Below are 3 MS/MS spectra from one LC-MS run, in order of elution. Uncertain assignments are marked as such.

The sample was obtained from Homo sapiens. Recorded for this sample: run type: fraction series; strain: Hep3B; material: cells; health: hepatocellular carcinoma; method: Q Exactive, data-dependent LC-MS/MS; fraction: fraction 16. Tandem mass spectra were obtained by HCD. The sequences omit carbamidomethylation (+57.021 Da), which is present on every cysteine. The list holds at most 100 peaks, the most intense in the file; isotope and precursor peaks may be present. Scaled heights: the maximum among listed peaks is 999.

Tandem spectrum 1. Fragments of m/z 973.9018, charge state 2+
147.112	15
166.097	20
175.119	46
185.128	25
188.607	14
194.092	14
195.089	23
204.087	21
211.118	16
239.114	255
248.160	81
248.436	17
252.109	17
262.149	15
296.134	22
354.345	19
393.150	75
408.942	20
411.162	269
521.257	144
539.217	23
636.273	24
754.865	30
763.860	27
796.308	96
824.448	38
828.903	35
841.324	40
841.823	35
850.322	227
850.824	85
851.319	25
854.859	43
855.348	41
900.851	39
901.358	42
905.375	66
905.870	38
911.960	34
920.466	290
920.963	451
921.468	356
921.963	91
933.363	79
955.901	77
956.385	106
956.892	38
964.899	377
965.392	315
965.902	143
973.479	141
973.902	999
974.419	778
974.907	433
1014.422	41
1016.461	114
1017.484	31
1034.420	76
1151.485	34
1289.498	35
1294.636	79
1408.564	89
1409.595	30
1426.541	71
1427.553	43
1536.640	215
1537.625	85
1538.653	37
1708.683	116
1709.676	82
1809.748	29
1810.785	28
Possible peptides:
#1 HTGN[Deamidated]GATCLTHCDGTDTK | very strong
Protein match: Protein N-terminal asparagine amidohydrolase (NTAN1, Q96AB6)
Protein positions: 82-99
Order taken from the database: G5-A6, T7-L9, G14-D16
Explained peaks:
y1: 147.11
a2: 211.12
b2: 239.11
y2: 248.16
b3: 296.13
b4-H2O: 393.15
b4: 411.16
y5: 521.26
b6: 539.22
y6: 636.27
y7: 796.31
b16-H2O++: 841.32
b16-H2O++ M+1: 841.82
b16++: 850.32
b16++ M+1: 850.82
b16++ M+2: 851.32
y16++: 854.86
b17++: 900.85
b17++ M+1: 901.36
y17++: 905.38
y17++ M+1: 905.87
y8: 933.36
prec-H2O++: 964.90
prec-H2O++ M+1: 965.39
prec-H2O++ M+2: 965.90
prec++: 973.90
b10: 1014.42
y9: 1034.42
b11: 1151.49
y11-H2O: 1289.50
y12: 1408.56
b13: 1426.54
b13 M+1: 1427.55
y14: 1536.64
y16: 1708.68
y16 M+1: 1709.68
y17: 1809.75

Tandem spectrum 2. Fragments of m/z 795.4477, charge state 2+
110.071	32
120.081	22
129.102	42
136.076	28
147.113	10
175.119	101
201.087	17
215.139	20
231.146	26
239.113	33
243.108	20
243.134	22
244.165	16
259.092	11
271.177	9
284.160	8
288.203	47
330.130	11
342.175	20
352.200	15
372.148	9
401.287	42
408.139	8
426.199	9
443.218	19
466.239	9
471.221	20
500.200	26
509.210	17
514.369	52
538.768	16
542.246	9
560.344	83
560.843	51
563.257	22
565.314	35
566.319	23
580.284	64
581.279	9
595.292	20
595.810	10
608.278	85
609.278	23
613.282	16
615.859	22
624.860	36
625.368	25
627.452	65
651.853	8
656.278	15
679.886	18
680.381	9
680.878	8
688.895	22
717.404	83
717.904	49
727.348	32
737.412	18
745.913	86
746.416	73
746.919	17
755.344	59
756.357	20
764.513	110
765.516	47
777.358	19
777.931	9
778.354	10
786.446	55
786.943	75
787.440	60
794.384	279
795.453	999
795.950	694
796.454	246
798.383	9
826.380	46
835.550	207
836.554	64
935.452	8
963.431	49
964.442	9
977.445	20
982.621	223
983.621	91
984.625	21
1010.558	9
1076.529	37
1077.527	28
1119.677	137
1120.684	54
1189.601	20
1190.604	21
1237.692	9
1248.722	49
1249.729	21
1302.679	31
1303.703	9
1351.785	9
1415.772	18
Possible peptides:
#1 VGGQEHFAHLLILR | very strong
Protein match: Alpha-1-acid glycoprotein 1 (ORM1, P02763)
Protein positions: 110-123
Order taken from the database: none
Explained peaks:
H immonium: 110.07
F immonium: 120.08
a2: 129.10
y1: 175.12
GGQ internal: 243.11
y2-NH3: 271.18
y2: 288.20
b4: 342.18
GGQE internal: 372.15
y3: 401.29
b5: 471.22
y4: 514.37
b10++: 538.77
y9++: 560.34
y9++ M+1: 560.84
a6: 580.28
b6: 608.28
b6 M+1: 609.28
y10-H2O++: 615.86
y10++: 624.86
y5: 627.45
b12++: 651.85
y11-H2O++: 679.89
y11-H2O++ M+1: 680.38
y11-H2O++ M+2: 680.88
y11++: 688.90
y12++: 717.40
y12++ M+1: 717.90
a7: 727.35
y13-NH3++: 737.41
y13++: 745.91
y13++ M+1: 746.42
y13++ M+2: 746.92
b7: 755.34
y6: 764.51
y6 M+1: 765.52
prec-H2O++: 786.45
prec-NH3++: 786.94
prec-NH3++ M+1: 787.44
prec++: 795.45
prec++ M+1: 795.95
prec++ M+2: 796.45
a8: 798.38
b8: 826.38
y7: 835.55
y7 M+1: 836.55
a9: 935.45
b9: 963.43
b9 M+1: 964.44
y8: 982.62
y8 M+1: 983.62
y8 M+2: 984.63
b10: 1076.53
b10 M+1: 1077.53
y9: 1119.68
y9 M+1: 1120.68
b11: 1189.60
b11 M+1: 1190.60
y10: 1248.72
y10 M+1: 1249.73
b12: 1302.68
b13: 1415.77

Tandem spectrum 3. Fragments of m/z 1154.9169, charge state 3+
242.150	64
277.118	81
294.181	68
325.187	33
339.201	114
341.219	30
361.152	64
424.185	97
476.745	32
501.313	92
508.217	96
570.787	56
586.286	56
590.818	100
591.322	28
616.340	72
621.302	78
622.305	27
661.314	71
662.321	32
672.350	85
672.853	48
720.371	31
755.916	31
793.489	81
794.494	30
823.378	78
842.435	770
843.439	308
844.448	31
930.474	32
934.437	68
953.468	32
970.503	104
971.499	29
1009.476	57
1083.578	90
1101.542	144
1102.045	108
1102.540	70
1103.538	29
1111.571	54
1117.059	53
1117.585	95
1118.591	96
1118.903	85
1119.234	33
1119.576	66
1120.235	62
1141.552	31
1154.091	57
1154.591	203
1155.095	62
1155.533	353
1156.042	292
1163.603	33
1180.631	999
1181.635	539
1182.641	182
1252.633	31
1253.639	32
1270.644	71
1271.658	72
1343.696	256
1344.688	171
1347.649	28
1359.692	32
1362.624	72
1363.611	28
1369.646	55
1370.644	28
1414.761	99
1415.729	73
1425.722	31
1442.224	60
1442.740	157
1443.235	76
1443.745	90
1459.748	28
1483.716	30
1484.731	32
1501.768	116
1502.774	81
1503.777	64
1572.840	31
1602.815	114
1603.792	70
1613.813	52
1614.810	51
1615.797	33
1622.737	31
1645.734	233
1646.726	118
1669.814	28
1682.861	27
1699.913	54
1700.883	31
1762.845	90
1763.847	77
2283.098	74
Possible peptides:
#1 QIVKPLNPNFCFLQCTSAYPLQPEDVNLR isolated at M+1 | moderate
#2 QIVKPLNPN[Deamidated]FCFLQCTSAYPLQPEDVNLR | very weak
Protein match: N-acetylneuraminate-9-phosphate synthase (NANS, Q9NR45)
Protein positions: 170-198
Explained peaks for the first candidate:
b2: 242.15
PLN internal: 325.19
PLQ internal: 339.20
b3: 341.22
y8-H2O++: 476.75
y4: 501.31
y10++: 590.82
y10++ M+1: 591.32
y5: 616.34
y11++: 672.35
y11++ M+1: 672.85
b7: 793.49
b7 M+1: 794.49
y7: 842.44
y7 M+1: 843.44
y7 M+2: 844.45
b15++: 930.47
y8-NH3: 953.47
y8: 970.50
y8 M+1: 971.50
y9: 1083.58
b19++: 1141.55
y10-NH3: 1163.60
y10: 1180.63
y10 M+1: 1181.64
y10 M+2: 1182.64
y11: 1343.70
y11 M+1: 1344.69
y13-NH3: 1484.73
y13: 1501.77
y13 M+1: 1502.77
y13 M+2: 1503.78
y14: 1602.82
b14-NH3: 1682.86
b14: 1699.91
y15: 1762.85
y15 M+1: 1763.85